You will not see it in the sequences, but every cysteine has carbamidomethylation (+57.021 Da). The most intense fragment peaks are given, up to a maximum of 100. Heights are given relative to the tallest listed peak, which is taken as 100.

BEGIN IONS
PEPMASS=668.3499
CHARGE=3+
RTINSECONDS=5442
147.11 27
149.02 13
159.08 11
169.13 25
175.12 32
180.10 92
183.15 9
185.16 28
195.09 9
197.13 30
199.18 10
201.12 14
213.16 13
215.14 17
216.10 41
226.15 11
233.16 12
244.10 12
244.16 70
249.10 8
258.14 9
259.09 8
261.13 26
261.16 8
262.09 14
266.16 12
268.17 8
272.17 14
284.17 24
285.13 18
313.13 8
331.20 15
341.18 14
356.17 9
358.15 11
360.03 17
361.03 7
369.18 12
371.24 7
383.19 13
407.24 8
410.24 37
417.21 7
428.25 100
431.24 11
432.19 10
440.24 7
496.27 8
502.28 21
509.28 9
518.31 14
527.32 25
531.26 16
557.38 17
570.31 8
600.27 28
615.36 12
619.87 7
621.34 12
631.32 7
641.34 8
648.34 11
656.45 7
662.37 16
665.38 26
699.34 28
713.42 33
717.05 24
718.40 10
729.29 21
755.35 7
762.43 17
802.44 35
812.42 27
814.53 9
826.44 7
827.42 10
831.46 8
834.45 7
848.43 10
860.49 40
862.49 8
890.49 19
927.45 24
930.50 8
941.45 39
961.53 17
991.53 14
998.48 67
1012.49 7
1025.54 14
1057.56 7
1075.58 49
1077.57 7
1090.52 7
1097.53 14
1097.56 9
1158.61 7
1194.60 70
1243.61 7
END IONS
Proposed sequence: VIGHYAGQDATGAFIAFHK - 0.90
Precursor error: +10.9 ppm
Cleavages seen: 13 of 18
Protein match: Fatty acid desaturase, putative (A0A3Q0KLZ3)
Stretches of unproven order: V1-I2, G3-H4, G7-D9, G12-A13
Ion assignments: y1 147.11, a2 185.16, b2 213.16, y2-H2O 266.16, y2 284.17, b4 407.24, y3 431.24, y9++ 496.27, y4 502.28, b5 570.31, y5 615.36, b6 641.34, y6 762.43, y8 890.49, b9 941.45, y9 991.53, b10 1012.49

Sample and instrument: The sample analysed here came from Schistosoma mansoni. Adult worms perfused from mice at 45 days, fixed in RNAlater, microdissected; sonicated, RapiGest denaturation, reduction/alkylation, trypsin digestion; nano-LC-MS/MS DDA on Q Exactive HF, Orbitrap Fusion (CID/HCD) or Q Exactive (geLC). Sample details: material: male head; time: adult, 45 days after mouse infection; sex: male. Proteolysis was carried out with trypsin.